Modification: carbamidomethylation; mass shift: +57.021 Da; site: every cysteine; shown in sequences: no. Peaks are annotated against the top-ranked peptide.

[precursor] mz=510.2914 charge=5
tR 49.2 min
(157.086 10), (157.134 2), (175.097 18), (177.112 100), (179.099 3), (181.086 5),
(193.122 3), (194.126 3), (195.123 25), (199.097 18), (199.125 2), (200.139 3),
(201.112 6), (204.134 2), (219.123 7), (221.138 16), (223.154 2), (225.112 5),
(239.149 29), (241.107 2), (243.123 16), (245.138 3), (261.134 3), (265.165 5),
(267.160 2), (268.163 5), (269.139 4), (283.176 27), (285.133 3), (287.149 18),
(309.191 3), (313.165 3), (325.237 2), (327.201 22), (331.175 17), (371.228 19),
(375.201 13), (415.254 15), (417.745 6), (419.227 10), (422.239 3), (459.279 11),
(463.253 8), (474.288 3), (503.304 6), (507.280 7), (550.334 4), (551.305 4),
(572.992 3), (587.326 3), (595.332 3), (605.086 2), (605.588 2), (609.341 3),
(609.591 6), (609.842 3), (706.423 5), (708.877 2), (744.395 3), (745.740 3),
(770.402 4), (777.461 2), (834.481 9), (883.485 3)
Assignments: 204.134 -> y2 +GK, 422.239 -> y4 +FA, 550.334 -> y5 +K, 706.423 -> y7 +GV, 777.461 -> y8 +A, 834.481 -> y9 +G, 417.745 -> y9++, 474.288 -> y10++ +I, 572.992 -> y16+++, 745.740 -> y20+++, 267.160 -> y5-NH3++, 157.134 -> a2
Proposed sequence: LAKYNQILRIEEEIGAGVKFAGK (highly likely, 90%)
Modified residues: none
Molecular formula: C116H191N31O33
Monoisotopic mass: 2546.4221 Da
Mass error: -0.6 ppm
Intensity explained: 8%
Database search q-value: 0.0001
Protein: Enolase (Eno, P15007)
Location: 472-494
Species: Drosophila melanogaster

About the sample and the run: Sample: Drosophila melanogaster. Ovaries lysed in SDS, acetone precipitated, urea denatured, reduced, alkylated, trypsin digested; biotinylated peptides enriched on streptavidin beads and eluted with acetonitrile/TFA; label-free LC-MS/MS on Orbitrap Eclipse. Sample details: material: ovary; genotype: transgenic Zucchini-TurboID; treatment: bait: Zucchini-TurboID; extract: streptavidin-enriched biotinylated peptides. enzyme=trypsin. Instrument used: Orbitrap Eclipse. Fragmentation used: HCD.